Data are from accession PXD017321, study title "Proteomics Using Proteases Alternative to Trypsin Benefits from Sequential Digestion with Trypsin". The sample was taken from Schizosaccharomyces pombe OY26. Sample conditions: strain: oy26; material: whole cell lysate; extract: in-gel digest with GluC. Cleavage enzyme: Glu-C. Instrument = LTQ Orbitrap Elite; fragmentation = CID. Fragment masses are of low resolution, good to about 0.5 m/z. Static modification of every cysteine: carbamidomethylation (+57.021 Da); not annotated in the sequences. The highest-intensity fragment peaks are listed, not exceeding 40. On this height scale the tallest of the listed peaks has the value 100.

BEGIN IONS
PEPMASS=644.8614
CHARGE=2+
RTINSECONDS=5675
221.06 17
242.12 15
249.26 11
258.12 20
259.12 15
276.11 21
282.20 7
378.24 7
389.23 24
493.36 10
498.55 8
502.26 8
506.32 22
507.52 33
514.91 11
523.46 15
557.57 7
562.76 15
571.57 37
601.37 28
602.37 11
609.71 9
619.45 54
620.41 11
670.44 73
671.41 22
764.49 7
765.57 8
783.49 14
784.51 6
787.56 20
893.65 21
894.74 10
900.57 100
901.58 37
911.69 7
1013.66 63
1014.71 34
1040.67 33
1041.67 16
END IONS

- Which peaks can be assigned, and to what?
  221.06 (a2), 249.26 (b2), 258.12 (y2-18), 276.11 (y2), 378.24 (b3), 389.23 (y3), 502.26 (y4), 506.32 (b4), 507.52 (b9^2+), 571.57 (b10^2+), 601.37 (b5-18), 619.45 (b5), 620.41 (b5 13C), 670.44 (y6), 671.41 (y6 13C), 765.57 (y7-18), 783.49 (y7), 784.51 (y7 13C), 787.56 (b7), 893.65 (y8-18), 894.74 (y8-18 13C), 900.57 (b8), 901.58 (b8 13C), 911.69 (y8), 1013.66 (b9), 1014.71 (b9 13C), 1040.67 (y9), 1041.67 (y9 13C)

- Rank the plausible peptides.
  TFEKLPALLQE (99%)

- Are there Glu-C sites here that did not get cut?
  The chain stayed uncut after E3, which makes 1.

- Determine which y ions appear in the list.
  y2, y3, y4, y6, y7, y8 and y9.

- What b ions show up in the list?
  b2, b3, b4, b5, b7, b8, b9 and b10.

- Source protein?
  Probable ATP-citrate synthase subunit 1 (SPBC1703.07, Q9P7W3), residues 309 to 319.